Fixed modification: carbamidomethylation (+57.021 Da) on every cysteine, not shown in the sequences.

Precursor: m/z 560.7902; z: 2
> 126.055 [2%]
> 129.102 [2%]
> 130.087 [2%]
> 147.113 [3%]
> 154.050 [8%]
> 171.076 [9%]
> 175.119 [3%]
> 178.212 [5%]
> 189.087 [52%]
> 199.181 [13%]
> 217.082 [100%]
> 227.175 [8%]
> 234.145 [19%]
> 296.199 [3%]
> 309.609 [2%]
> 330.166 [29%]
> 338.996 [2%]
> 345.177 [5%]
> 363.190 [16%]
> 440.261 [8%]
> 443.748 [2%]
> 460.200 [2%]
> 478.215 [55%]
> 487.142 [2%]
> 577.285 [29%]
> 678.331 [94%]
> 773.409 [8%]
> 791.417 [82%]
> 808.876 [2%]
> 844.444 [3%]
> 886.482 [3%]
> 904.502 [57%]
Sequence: SEILTVN(+0.98)ESK
Confidence in the match: 0.99
Also possible: nothing close
Chemical formula: C47H81N11O20 | Intensity explained: 92% | Backbone bonds with an ion: 8 of 9 | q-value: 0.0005 | From protein: Eukaryotic translation initiation factor 4 gamma 3 isoform X1 (LOC113495640, A0A7E5VPR5) | Location: 433-442 | Protein's organism: Trichoplusia ni | Precursor neutral mass: 1119.566 Da
Interpreted peaks:
  147.113 y1 +K
  234.145 y2 +S
  363.190 y3 +E
  478.215 y4 +N(+0.98)
  577.285 y5 +V
  678.331 y6 +T
  791.417 y7 +L
  904.502 y8 +I
  217.082 b2 +SE
  330.166 b3 +I
  129.102 y1-H2O
  130.087 y1-NH3
  345.177 y3-H2O
  460.200 y4-H2O
  773.409 y7-H2O
  886.482 y8-H2O
  443.748 y8-H2O(2+)
  189.087 a2
  199.181 IL-CO internal
  227.175 IL internal

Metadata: Organisms in this study: Spodoptera frugiperda and Trichoplusia ni. Proteins were subjected to digestion with trypsin. Note that fragments of known charge are reported as if singly charged.